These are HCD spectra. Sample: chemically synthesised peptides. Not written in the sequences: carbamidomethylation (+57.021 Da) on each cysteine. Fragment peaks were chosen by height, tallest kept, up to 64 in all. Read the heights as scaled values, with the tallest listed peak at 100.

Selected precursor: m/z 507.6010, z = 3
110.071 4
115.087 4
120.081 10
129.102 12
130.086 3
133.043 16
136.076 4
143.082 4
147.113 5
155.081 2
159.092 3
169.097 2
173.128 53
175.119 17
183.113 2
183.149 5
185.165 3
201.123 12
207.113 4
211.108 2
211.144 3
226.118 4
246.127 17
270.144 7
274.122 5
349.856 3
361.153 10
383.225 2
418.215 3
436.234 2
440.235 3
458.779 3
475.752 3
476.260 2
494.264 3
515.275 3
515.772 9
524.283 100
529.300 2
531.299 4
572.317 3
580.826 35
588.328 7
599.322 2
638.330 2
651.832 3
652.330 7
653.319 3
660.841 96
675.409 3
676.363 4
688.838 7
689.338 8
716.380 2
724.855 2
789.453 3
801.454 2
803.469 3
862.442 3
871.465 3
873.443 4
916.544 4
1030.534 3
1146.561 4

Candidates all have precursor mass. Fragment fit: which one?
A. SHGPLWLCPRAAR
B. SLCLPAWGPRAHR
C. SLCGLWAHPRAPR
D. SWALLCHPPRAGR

Answer: B
b and y ions matched to peaks: 3 for A, 8 for B, 5 for C and 2 for D.

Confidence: 0.99
Fragment assignments: Imm-H at 110.071, Imm-C(cam) at 133.043, GP internal at 155.081, Imm-W at 159.092, PA internal at 169.097, a(2) at 173.128, y(1) at 175.119, b(2)-H2O at 183.113, LP-CO internal at 183.149, b(2) at 201.123, LP internal at 211.144, LC-CO internal at 246.127, LC internal at 274.122, b(3) at 361.153, y(7)^2 at 440.235, y(8)^2 at 475.752, y(9)-NH3^2 at 515.772, y(9)^2 at 524.283, y(10)-NH3^2 at 572.317, y(10)^2 at 580.826, y(11)-NH3^2 at 652.330, y(11)^2 at 660.841, y(6)-NH3 at 676.363, y(7)-NH3 at 862.442, y(9)-NH3 at 1030.534